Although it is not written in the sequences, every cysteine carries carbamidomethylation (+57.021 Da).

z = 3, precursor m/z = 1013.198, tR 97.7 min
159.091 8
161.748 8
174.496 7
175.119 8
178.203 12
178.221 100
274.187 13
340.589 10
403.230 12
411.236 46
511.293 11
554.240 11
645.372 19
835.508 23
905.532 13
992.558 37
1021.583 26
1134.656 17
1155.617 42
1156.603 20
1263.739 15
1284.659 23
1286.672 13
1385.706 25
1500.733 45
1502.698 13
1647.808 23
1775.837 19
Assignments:
175.119	y1
274.187	y2
403.230	y3
645.372	y4
905.532	y6
992.558	y7
1155.617	y8
1284.659	y9
1385.706	y10
1500.733	y11
1647.808	y12
1775.837	y13
411.236	b3
835.508	b7
1021.583	b8
511.293	b8(2+)
1134.656	b9
159.091	immonium W
Possible sequences: {"APK(gg)PTLLWLQQFDTEYSFLK(gg)EVR": 0.90}
Chemical formula: C141H213N35O40 | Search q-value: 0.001 | Source protein: E3 ubiquitin-protein ligase RNF213 (RNF213, Q63HN8) | Protein's organism: Homo sapiens | Precursor neutral mass: 3036.572 Da | Residues the ladder does not order: A1-K3, P4-L7, F18-L19

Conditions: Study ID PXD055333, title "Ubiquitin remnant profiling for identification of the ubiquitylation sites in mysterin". The sample originates from Homo sapiens. Recorded for this sample: strain: HEK293T; material: cells; genotype: mysterin RING finger and RZ finger mutant (H4014N/H4509A) overexpression; extract: K-ε-GG ubiquitin remnant peptide enrichment. Enzyme used for proteolysis: trypsin. Mass spectrometer: Orbitrap Fusion Lumos. Fragmentation method: HCD.